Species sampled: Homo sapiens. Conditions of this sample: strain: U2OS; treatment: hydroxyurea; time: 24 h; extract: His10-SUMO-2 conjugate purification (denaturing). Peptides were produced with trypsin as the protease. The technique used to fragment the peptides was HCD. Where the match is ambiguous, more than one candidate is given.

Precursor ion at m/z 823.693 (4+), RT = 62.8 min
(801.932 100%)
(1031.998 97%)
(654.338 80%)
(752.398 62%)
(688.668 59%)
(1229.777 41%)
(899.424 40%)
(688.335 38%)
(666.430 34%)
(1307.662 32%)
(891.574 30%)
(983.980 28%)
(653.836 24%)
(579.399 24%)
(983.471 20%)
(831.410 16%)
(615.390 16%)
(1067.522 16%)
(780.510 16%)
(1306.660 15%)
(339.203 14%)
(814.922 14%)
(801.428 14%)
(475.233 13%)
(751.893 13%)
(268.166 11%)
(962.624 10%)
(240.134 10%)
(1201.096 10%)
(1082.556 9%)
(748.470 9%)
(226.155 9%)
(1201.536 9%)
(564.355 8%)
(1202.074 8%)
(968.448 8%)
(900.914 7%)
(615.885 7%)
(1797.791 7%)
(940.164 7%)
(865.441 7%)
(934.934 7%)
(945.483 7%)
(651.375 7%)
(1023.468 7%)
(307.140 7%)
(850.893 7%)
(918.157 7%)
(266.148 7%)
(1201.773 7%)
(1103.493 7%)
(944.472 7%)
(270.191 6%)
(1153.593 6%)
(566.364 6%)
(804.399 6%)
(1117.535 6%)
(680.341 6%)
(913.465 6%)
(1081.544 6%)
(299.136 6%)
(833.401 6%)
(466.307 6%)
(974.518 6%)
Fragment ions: 266.148 [internal APP], 268.166 [internal PAV], 270.191 [b2], 307.140 [y2], 339.203 [internal PAVA], 466.307 [b4], 475.233 [y4], 564.355 [internal PKPAVA], 579.399 [b5], 615.390 [b12^2], 666.430 [b6], 688.335 [y18^3], 688.668 [y18^3 M+1], 850.893 [y14^2], 891.574 [b8], 899.424 [y15^2], 934.934 [y16^2], 983.471 [y17^2], 983.980 [y17^2 M+1], 1031.998 [y18^2], 1067.522 [y19^2], 1201.096 [y22^2], 1201.773 [a12], 1229.777 [b12]
Peptide matches:
  RIPVLSPKPAVAPPAPPSSSQLC[Carbamidomethyl]RYFPAC[Carbamidomethyl]K, probability 90%
Mods: carbamidomethylation on C23 and carbamidomethylation on C29
Molecular formula: C149H239N41O39S2
Intensity explained: 48%
Protein match: Zinc finger CCCH domain-containing protein 14 (ZC3H14, Q6PJT7)
Organism: Homo sapiens
Neutral mass: 3290.743 Da